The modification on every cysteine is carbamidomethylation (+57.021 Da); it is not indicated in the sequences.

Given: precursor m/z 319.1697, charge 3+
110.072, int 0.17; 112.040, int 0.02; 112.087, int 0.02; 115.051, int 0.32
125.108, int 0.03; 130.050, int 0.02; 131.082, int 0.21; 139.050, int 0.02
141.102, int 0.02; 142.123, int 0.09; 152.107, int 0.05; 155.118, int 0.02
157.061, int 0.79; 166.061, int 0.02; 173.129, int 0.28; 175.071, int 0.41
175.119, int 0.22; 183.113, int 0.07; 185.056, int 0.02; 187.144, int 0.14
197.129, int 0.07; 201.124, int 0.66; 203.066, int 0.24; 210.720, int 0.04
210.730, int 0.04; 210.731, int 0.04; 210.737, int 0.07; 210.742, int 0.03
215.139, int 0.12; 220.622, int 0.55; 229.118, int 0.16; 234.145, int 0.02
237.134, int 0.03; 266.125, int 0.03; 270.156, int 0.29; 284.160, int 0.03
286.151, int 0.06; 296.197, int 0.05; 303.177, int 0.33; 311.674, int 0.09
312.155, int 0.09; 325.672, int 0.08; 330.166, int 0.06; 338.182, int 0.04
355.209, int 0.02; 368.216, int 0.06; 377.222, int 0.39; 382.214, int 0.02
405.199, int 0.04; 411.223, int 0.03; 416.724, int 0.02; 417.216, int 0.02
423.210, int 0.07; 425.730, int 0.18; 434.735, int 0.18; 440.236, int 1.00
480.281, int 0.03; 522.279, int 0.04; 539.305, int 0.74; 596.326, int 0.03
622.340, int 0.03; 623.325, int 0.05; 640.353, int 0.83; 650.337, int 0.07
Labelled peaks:
- 175.119: y1 +R
- 303.177: y2 +Q
- 440.236: y3 +H
- 220.622: y3^2
- 539.305: y4 +V
- 270.156: y4^2
- 640.353: y5 +T
- 377.222: y6^2 +L
- 434.735: y7^2 +D
- 203.066: b2 +SD
- 286.151: y2-NH3
- 423.210: y3-NH3
- 522.279: y4-NH3
- 622.340: y5-H2O
- 623.325: y5-NH3
- 311.674: y5-H2O^2
- 368.216: y6-H2O^2
- 425.730: y7-H2O^2
- 185.056: b2-H2O
- 175.071: a2
- 173.129: int(TV-CO)
- 183.113: int(TV-H2O)
- 187.144: int(LT-CO)
- 197.129: int(LT-H2O)
- 201.124: int(TV)
- 215.139: int(LT)
- 229.118: int(DL)
- 237.134: int(VH)
- 266.125: int(HQ)
- 312.155: int(DLT-H2O)
- 330.166: int(DLT)
- 338.182: int(TVH)
- 110.072: immonium H
- 112.087: immonium R-NH3
Putative peptide: SDLTVHQR
Assignment confidence: secure, 99%
Modifications: none | Chemical formula: C39H66N14O14 | Intensity explained: 77% | Protein: Zinc finger protein 33A (ZNF33A, Q06730) | Location: 537-544 | Taxon: Homo sapiens | Observed mass: 954.487 Da | Residues whose order the peaks leave open: none

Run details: Derived from Homo sapiens. Conditions of this sample: strain: U2OS; material: cells; method: Q Exactive HF; fraction: F1. Cleavage enzyme: trypsin. The spectra were recorded with HCD fragmentation.